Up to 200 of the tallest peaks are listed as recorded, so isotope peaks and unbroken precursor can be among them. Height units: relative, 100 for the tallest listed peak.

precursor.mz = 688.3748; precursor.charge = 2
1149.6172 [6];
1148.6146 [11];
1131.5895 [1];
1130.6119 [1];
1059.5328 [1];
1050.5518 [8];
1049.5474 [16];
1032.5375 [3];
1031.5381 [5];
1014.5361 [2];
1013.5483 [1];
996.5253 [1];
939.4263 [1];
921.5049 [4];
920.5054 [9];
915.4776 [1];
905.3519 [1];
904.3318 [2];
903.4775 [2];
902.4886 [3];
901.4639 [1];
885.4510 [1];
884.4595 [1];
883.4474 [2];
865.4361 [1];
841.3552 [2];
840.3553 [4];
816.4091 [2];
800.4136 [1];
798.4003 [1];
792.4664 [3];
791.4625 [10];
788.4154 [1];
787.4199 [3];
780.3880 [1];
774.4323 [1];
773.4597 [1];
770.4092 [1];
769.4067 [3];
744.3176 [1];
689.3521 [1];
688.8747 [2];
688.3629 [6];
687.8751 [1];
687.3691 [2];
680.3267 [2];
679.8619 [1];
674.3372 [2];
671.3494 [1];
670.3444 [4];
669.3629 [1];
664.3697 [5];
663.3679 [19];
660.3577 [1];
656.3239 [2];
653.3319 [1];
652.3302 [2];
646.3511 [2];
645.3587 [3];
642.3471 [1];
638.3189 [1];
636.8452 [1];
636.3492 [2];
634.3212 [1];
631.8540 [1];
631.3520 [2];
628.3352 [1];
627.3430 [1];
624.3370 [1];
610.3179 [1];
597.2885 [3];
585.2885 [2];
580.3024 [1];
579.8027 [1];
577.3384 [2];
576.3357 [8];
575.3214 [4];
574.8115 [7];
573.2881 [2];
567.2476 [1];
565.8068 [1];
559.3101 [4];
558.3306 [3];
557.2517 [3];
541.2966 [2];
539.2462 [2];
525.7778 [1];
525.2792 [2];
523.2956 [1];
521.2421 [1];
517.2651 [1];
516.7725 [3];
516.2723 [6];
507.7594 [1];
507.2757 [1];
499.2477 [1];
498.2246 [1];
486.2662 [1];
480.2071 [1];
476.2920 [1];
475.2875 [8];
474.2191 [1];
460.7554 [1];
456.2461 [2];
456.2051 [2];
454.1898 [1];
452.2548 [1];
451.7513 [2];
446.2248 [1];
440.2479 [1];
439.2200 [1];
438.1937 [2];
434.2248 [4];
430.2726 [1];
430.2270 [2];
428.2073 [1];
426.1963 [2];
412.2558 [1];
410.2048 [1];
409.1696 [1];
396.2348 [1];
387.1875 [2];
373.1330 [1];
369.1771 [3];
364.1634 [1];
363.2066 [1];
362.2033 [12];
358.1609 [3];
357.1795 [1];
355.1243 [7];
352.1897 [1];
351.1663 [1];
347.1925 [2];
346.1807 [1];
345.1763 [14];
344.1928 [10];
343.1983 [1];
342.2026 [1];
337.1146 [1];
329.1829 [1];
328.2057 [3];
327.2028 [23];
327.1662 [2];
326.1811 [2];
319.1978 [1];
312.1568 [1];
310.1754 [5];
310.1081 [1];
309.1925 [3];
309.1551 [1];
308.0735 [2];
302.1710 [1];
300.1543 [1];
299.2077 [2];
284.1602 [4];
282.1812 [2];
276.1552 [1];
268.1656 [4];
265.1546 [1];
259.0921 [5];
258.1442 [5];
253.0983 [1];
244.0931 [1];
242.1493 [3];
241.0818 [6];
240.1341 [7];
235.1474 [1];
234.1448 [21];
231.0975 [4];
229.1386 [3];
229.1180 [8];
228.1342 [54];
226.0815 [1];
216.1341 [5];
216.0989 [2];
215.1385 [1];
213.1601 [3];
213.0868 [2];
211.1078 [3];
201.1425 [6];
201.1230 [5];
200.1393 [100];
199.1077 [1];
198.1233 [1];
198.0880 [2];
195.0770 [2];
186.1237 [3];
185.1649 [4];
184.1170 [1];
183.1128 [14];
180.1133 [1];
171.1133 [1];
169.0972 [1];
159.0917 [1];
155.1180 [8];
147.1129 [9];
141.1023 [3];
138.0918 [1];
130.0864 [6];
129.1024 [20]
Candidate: NLVEEKSTIQSK
Confidence in the match: 99%
Lower-ranked matches: -
Mods: none | Calculated mass: 1374.7355 Da | Error: -0.3 ppm | Intensity explained: 74% | Measured neutral mass: 1374.735 Da | Order not fixed by the main ion series: none
Identified fragments: 147.1129 [y1], 234.1448 [y2], 362.2033 [y3], 475.2875 [y4], 576.3357 [y5], 663.3679 [y6], 791.4625 [y7], 396.2348 [y7++], 920.5054 [y8], 460.7554 [y8++], 1049.5474 [y9], 525.2792 [y9++], 1148.6146 [y10], 574.8115 [y10++], 631.3520 [y11++], 228.1342 [b2], 327.2028 [b3], 456.2461 [b4], 585.2885 [b5], 800.4136 [b7], 901.4639 [b8], 129.1024 [y1-H2O], 130.0864 [y1-NH3], 216.1341 [y2-H2O], 344.1928 [y3-H2O], 345.1763 [y3-NH3], 558.3306 [y5-H2O], 559.3101 [y5-NH3], 645.3587 [y6-H2O], 774.4323 [y7-NH3], 902.4886 [y8-H2O], 903.4775 [y8-NH3], 451.7513 [y8-H2O++], 1031.5381 [y9-H2O], 516.2723 [y9-H2O++], 1130.6119 [y10-H2O], 1131.5895 [y10-NH3], 565.8068 [y10-H2O++], 211.1078 [b2-NH3], 309.1925 [b3-H2O], 310.1754 [b3-NH3], 439.2200 [b4-NH3], 883.4474 [b8-H2O], 200.1393 [a2], 299.2077 [a3], 679.8619 [precursor-NH3++], 185.1649 [internal LV-CO], 198.0880 [internal QS-H2O], 201.1230 [internal VE-CO], 213.1601 [internal LV], 215.1385 [internal TI], 216.0989 [internal QS], 229.1180 [internal VE], 231.0975 [internal EE-CO], 240.1341 [internal EK-H2O], 241.0818 [internal EE-H2O], 242.1493 [internal IQ], 258.1442 [internal EK], 259.0921 [internal EE], 284.1602 [internal STI-H2O], 302.1710 [internal STI], 329.1829 [internal IQS], 342.2026 [internal LVE], 343.1983 [internal TIQ], 358.1609 [internal VEE], 369.1771 [internal EEK-H2O], 387.1875 [internal EEK], 430.2270 [internal STIQ], 446.2248 [internal EKST], 474.2191 [internal EEKS], 201.1425 [a2 13C], 229.1386 [b2 13C], 235.1474 [y2 13C], 328.2057 [b3 13C], 346.1807 [y3-NH3 13C], 363.2066 [y3 13C], 452.2548 [y8-H2O++ 13C], 476.2920 [y4 13C], 516.7725 [y9-H2O++ 13C], 525.7778 [y9++ 13C], 577.3384 [y5 13C], 631.8540 [y11++ 13C], 664.3697 [y6 13C], 792.4664 [y7 13C], 921.5049 [y8 13C], 1032.5375 [y9-H2O 13C], 1050.5518 [y9 13C], 1149.6172 [y10 13C]

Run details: Recorded for this sample: run type: standard. MS2 fragmentation method: HCD. These are synthetic peptides, not a digest.